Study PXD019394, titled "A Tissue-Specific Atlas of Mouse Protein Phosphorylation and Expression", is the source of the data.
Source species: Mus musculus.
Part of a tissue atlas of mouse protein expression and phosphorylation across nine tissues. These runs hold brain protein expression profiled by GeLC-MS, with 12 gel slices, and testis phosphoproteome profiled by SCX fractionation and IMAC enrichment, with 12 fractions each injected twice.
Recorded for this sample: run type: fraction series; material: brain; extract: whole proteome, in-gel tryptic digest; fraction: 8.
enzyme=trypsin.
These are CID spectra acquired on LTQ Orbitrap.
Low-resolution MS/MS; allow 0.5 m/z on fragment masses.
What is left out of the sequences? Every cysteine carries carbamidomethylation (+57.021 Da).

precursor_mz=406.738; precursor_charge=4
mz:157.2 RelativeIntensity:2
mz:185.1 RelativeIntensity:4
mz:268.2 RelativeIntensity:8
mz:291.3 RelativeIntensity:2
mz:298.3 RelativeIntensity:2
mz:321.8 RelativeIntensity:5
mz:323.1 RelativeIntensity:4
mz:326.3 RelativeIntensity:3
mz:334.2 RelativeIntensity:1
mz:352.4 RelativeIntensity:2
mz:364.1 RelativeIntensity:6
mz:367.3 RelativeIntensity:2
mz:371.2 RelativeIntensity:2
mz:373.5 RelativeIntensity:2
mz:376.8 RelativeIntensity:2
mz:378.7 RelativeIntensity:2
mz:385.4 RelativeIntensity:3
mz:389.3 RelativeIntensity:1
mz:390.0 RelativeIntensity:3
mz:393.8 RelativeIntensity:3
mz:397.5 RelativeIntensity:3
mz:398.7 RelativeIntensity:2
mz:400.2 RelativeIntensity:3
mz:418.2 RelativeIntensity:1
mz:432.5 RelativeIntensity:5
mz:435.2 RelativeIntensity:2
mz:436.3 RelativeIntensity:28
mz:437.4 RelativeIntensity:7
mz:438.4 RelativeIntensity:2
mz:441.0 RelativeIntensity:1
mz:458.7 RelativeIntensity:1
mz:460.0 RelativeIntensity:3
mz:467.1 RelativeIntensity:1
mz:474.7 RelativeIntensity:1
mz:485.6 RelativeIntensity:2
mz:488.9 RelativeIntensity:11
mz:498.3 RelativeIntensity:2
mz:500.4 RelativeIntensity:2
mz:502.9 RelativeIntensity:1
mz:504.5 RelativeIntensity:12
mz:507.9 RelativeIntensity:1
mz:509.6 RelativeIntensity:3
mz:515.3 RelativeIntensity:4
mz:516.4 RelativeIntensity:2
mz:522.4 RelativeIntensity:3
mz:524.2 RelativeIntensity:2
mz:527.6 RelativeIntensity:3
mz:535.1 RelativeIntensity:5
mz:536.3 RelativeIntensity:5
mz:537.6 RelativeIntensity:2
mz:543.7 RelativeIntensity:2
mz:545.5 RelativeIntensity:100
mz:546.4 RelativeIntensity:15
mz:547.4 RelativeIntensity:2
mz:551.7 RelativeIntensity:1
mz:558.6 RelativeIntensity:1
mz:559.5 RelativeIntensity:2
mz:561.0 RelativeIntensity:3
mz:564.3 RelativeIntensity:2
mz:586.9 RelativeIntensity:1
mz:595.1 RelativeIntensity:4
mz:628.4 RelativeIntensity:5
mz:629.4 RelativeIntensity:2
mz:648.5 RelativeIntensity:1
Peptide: HANIVLLHDIIHTK - confident
Elemental formula: C74H122N22O19; Calculated monoisotopic mass: 1622.9257 Da; Share of listed intensity explained: 53%; Bonds covered: 6 of 13; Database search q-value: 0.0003; Source protein: Cyclin-dependent kinase 14 (Cdk14, O35495); Position in protein: 190-203; Residues whose order the peaks leave open: H1-N3, H8-I11, H12-K14
Matched peaks: 268.2 [b5++], 323.1 [b3], 385.4 [y3], 432.5 [y7++], 436.3 [b4], 437.4 [b4 iso1], 488.9 [y8++], 545.5 [y9++], 595.1 [y10++]